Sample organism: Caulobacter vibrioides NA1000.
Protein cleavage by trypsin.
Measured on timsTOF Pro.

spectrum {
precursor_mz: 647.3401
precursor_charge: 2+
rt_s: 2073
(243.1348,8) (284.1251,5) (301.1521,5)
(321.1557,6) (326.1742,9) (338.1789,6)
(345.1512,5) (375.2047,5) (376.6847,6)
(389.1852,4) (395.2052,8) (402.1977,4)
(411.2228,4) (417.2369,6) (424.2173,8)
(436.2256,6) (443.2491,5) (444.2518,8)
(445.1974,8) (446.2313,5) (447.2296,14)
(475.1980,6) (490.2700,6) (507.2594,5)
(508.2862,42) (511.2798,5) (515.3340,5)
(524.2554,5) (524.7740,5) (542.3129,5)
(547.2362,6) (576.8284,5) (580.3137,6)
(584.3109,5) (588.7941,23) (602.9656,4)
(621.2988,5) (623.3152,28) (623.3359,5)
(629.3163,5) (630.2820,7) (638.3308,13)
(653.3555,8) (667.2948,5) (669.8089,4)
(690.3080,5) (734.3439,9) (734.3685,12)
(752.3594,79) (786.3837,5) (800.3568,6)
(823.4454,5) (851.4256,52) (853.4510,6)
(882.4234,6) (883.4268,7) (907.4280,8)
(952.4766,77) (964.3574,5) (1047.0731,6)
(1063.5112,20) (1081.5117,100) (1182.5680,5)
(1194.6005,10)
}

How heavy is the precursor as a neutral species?
1292.666 Da, which is the difference m/z − 1.00728 multiplied by 2.

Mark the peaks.
338.1789 y2; 395.2052 y3; 508.2862 y4; 623.3152 y5; 752.3594 y6; 376.6847 y6++; 851.4256 y7; 952.4766 y8; 1081.5117 y9; 1194.6005 y10; 443.2491 b4; 542.3129 b5; 786.3837 b7; 321.1557 y2-NH3; 734.3439 y6-H2O; 1063.5112 y9-H2O; 588.7941 y10-H2O++; 653.3555 b6-H2O; 638.3308 prec-H2O++; 243.1348 internal LE

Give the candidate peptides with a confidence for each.
VLETVEDLGYR, 99%

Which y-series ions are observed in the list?
y2, y3, y4, y5, y6, y7, y8, y9 and y10.

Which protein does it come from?
E1-E2 cation pump ATPase fixI (fixI, A0A0H3C6P0), residues 77 to 87.